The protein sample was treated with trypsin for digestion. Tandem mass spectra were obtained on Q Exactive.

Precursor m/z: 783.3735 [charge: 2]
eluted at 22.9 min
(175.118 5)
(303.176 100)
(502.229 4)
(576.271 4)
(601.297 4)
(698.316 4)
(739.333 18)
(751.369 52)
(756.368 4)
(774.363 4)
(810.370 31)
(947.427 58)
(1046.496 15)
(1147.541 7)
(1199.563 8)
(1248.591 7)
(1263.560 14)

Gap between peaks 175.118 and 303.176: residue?
gap=128.058; residue=glutamine (Q); residue mass=128.059

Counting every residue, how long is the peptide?
A total of 14 residues.

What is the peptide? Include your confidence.
GLM[Oxidation]TTVHAYTGDQR
Assignment confidence: secure

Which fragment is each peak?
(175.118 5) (y1)
(303.176 100) (y2)
(502.229 4) (b5-H2O)
(576.271 4) (y5)
(601.297 4) (b6-H2O)
(698.316 4) (y12 2+)
(739.333 18) (y6)
(751.369 52) (precursor-CH4SO 2+)
(756.368 4) (b7)
(774.363 4) (precursor-H2O 2+)
(810.370 31) (y7)
(947.427 58) (y8)
(1046.496 15) (y9)
(1147.541 7) (y10)
(1199.563 8) (b12-CH4SO)
(1248.591 7) (y11)
(1263.560 14) (b12)

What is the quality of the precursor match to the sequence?
The calculated m/z comes out at 783.3725, for an error of +1.3 ppm.